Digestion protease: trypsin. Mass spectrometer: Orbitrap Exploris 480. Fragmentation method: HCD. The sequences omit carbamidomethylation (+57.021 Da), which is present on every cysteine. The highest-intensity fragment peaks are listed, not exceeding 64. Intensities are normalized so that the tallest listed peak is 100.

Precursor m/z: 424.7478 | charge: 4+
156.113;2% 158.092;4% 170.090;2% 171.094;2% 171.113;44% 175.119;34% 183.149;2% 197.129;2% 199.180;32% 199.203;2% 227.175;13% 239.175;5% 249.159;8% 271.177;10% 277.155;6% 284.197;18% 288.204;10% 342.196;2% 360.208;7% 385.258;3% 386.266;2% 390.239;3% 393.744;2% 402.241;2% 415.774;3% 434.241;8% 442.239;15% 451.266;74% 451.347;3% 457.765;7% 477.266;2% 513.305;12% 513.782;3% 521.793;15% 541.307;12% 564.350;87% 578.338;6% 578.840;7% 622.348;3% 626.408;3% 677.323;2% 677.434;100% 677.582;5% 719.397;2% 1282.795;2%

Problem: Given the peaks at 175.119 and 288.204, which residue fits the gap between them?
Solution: A difference of 113.085 is observed; it matches leucine or isoleucine (L/I), residue mass 113.084.

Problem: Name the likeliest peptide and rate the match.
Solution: RVEGVLQEMLRPIR [near certain, 99%]

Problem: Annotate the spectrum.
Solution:
y1 +R: 175.12
y2 +I: 288.20
y3 +P: 385.26
y4²⁺ +R: 271.18
y7²⁺ +EML: 457.77
y8²⁺ +Q: 521.79
y9²⁺ +L: 578.34
b4: 442.24
b5 +V: 541.31
y1-NH3: 158.09
y9²⁺ M+1: 578.84
Likely also present: GILLYLR, charge 2, m/z 424.27; its peaks: b2 171.11, b3 284.20, y3 451.27, y4 564.35, y5 677.43